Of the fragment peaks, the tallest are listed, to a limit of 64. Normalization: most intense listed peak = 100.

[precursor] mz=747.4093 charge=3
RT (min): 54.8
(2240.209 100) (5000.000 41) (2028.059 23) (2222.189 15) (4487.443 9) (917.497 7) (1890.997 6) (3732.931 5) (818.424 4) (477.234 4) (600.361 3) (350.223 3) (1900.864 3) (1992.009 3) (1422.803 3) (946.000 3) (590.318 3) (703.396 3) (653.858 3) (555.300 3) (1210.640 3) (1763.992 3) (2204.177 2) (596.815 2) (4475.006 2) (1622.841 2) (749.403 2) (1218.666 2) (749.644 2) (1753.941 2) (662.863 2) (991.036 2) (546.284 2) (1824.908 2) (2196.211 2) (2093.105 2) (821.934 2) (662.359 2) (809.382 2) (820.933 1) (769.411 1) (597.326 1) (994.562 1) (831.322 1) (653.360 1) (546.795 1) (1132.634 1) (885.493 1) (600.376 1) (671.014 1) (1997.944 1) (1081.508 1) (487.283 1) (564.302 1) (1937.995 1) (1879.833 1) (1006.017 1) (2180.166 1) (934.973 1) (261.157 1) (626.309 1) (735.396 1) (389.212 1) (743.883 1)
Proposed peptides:
- VIHHLPSTHSTIVDLLTDNK	very strong
Molecular formula: C99H162N28O31 | Theoretical neutral mass: 2239.1961 Da | Error: +4.5 ppm | Share of listed intensity explained: 62% | Backbone bonds with an ion: 14 of 19 | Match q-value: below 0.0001
Peak labels: [(261.16, "y2"), (350.22, "b3"), (477.23, "y4"), (487.28, "b4"), (546.28, "b10-H2O++"), (555.30, "b10++"), (590.32, "y5"), (596.82, "b11-H2O++"), (600.36, "b5"), (653.36, "b12-H2O++"), (662.36, "b12++"), (662.86, "b12++ isotope"), (703.40, "y6"), (769.41, "b14++"), (818.42, "y7"), (820.93, "y15++"), (885.49, "b8"), (917.50, "y8"), (946.00, "y17++"), (1006.02, "y18-NH3++"), (1210.64, "b11"), (1218.67, "y11"), (1422.80, "b13"), (1622.84, "y15-H2O"), (1753.94, "y16"), (1763.99, "b16"), (1891.00, "y17"), (2028.06, "y18"), (2240.21, "precursor")]

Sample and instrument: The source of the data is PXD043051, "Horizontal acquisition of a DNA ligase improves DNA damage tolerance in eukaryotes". The sample originates from Adineta vaga. The protease here was trypsin. Instrument: timsTOF Pro.